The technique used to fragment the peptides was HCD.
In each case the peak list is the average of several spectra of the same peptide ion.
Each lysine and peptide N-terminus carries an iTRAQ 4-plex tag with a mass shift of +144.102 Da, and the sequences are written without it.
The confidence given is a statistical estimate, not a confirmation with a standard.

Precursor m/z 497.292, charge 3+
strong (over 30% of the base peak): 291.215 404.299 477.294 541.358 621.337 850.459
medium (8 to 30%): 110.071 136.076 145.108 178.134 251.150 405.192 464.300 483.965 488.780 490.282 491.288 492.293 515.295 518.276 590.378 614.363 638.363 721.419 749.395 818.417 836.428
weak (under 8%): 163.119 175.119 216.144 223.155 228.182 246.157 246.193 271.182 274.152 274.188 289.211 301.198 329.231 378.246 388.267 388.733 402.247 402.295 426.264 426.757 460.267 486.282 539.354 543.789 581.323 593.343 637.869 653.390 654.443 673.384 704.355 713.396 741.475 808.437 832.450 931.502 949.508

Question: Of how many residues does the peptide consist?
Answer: Number of residues: 10.

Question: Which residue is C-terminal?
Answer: Residue: lysine (K).

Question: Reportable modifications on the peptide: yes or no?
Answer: No, nothing to report.

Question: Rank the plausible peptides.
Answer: ALYEQSLHIK
Confidence: 99%
Competing matches: none

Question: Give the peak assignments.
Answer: 110.07 (imm(H)) | 136.08 (imm(Y)) | 145.11 (intact tag) | 216.14 (b1+) | 223.16 (int LH-CO) | 251.15 (int LH) | 271.18 (y3++) | 274.19 (y1-NH3+) | 291.22 (y1+) | 329.23 (b2+) | 404.30 (y2+) | 426.26 (y6-H2O++) | 426.76 (y6-NH3++) | 464.30 (a3+) | 491.29 (parent-H2O+++) | 492.29 (b3+) | 541.36 (y3+) | 543.79 (b8++) | 581.32 (y8++) | 593.34 (a4+) | 621.34 (b4+) | 637.87 (y9++) | 654.44 (y4+) | 741.48 (y5+) | 749.40 (b5+) | 808.44 (a6+) | 818.42 (b6-H2O+) | 836.43 (b6+) | 931.50 (b7-H2O+) | 949.51 (b7+)

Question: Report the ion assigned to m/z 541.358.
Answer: The signal at m/z 541.358 is annotated y3+: the last 3 residues (HIK), charge 1+.

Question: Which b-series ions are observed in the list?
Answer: b1, b2, b3, b4, b5, b6, b7 and b8.

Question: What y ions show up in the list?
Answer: y1, y2, y3, y4, y5, y8 and y9.